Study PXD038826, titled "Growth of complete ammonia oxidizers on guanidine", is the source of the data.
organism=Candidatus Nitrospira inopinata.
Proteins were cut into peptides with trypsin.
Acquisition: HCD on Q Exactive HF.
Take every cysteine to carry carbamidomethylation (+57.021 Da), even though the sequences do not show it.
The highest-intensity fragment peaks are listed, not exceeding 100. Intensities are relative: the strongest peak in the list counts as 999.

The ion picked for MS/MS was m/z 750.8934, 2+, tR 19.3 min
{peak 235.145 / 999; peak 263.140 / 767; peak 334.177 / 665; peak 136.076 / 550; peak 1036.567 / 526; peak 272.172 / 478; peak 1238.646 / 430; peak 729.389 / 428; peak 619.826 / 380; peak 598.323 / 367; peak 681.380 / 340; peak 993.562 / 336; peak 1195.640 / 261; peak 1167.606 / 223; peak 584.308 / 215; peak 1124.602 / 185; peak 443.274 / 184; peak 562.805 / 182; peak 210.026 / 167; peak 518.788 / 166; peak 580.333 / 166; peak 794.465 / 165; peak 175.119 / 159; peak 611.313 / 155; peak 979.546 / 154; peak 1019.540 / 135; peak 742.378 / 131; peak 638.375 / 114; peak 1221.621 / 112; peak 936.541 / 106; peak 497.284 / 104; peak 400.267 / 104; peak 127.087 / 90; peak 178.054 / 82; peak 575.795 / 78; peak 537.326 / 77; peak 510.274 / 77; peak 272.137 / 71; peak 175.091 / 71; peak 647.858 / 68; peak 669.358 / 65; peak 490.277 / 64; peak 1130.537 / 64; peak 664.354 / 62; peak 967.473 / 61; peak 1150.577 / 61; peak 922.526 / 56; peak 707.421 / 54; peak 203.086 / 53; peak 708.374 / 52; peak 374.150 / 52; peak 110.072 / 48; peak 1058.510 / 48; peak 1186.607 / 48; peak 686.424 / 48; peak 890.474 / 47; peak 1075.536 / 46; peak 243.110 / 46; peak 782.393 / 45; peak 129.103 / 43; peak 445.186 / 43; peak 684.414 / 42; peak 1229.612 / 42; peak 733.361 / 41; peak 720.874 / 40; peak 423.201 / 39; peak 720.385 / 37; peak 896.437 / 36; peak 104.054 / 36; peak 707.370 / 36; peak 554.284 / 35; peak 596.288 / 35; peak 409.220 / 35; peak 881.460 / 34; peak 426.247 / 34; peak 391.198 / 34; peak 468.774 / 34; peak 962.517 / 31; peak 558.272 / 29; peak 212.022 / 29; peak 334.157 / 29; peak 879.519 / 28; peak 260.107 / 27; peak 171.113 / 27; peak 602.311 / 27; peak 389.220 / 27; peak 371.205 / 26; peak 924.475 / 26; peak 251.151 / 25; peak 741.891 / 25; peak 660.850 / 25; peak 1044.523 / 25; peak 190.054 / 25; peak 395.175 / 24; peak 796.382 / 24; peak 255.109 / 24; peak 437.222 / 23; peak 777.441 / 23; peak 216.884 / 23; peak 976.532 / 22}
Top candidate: YVAMGGQITHK[+43.0058]PR
Confidence: probable
Monoisotopic mass: 1499.7667 Da | Mass error: +3.7 ppm | Intensity explained: 66% | Cleavages seen: 12 of 12 | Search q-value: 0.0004 | Protein's organism: Candidatus Nitrospira | Observed mass: 1499.772 Da
Peak identities:
104.05 → immonium M
110.07 → immonium H
136.08 → immonium Y
171.11 → int(VA)
175.09 → int(AM-CO)
175.12 → y1
203.09 → int(AM)
235.15 → a2
243.11 → int(GGQ)
260.11 → int(AMG)
263.14 → b2
272.17 → y2
334.18 → b3
374.15 → int(MGGQ)
389.22 → y6-NH3 2+
426.25 → y3-NH3
443.27 → y3
490.28 → y8 2+
510.27 → y9-NH3 2+
518.79 → y9 2+
575.80 → y10-NH3 2+
580.33 → y4
584.31 → y10 2+
611.31 → y11-NH3 2+
619.83 → y11 2+
660.85 → y12-NH3 2+
664.35 → y5-NH3
669.36 → y12 2+
681.38 → y5
741.89 → p-H2O 2+
742.38 → p-NH3 2+
777.44 → y6-NH3
794.47 → y6
922.53 → y7
962.52 → y8-NH3
979.55 → y8
1019.54 → y9-NH3
1036.57 → y9
1058.51 → b10
1150.58 → y10-NH3
1167.61 → y10
1221.62 → y11-NH3
1229.61 → b11
1238.65 → y11